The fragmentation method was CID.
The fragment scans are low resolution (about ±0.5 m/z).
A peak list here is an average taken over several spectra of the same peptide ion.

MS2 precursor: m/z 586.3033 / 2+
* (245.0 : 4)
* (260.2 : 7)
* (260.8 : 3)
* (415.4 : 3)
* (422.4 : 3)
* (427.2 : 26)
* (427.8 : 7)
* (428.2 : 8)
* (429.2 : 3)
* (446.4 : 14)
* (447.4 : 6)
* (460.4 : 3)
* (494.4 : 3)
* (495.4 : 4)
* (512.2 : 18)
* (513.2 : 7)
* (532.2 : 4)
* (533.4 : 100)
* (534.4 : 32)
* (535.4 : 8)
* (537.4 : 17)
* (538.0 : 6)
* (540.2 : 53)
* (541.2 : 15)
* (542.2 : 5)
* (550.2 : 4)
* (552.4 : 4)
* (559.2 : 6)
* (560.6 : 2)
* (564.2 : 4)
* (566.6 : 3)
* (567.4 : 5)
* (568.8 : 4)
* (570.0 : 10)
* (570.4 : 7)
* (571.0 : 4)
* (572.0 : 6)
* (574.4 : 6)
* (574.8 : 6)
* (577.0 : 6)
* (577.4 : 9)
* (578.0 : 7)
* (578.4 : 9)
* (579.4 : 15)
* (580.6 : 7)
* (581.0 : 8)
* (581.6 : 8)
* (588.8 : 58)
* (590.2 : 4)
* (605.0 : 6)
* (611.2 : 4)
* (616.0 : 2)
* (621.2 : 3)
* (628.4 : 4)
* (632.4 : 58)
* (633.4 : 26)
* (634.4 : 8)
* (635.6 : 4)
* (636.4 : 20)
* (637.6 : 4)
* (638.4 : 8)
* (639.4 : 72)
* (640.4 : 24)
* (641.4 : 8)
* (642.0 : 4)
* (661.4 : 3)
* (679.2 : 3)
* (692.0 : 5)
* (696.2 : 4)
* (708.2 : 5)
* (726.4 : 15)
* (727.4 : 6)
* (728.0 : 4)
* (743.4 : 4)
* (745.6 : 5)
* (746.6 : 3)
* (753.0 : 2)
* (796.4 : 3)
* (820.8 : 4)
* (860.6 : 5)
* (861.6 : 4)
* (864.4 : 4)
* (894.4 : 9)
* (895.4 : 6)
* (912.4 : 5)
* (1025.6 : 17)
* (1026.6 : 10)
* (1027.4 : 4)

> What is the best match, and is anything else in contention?
Q(pyro)AEDIVSWLK
Estimated probability: 99%

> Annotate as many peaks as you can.
ion	m/z
y2	260.2
b4	427.2
y3	446.4
y4	533.4
y4 iso1	534.4
b5	540.2
b5 iso1	541.2
prec-H2O²⁺	577.4
y5	632.4
y5 iso1	633.4
b6	639.4
b6 iso1	640.4
b7	726.4
b7 iso1	727.4
y6	745.6
y7	860.6
b8-H2O	894.4
b8	912.4
b9	1025.6
b9 iso1	1026.6

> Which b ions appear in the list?
b4, b5, b6, b7, b8 and b9.